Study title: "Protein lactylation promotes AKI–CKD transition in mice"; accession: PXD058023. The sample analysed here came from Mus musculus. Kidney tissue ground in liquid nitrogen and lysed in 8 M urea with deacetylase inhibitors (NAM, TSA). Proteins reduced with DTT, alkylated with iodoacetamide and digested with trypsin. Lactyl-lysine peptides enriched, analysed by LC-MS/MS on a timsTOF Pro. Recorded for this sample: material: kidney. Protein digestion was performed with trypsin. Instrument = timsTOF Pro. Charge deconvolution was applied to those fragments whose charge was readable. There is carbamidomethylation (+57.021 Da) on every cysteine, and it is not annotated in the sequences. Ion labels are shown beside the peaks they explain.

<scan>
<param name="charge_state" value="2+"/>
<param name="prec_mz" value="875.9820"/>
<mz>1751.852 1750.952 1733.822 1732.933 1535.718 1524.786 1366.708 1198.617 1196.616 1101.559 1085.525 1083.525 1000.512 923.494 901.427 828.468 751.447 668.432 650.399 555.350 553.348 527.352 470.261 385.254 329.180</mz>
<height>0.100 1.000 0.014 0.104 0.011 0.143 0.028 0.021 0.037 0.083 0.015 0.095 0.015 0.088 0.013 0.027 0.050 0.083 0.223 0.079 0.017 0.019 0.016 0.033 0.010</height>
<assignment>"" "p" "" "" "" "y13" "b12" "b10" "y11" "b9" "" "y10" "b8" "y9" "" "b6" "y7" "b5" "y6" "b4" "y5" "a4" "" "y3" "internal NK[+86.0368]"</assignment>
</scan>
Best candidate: LINK[+86.0368]LCGDTPPAPIR [more likely than not, 80%]
Precursor neutral mass: 1749.949 Da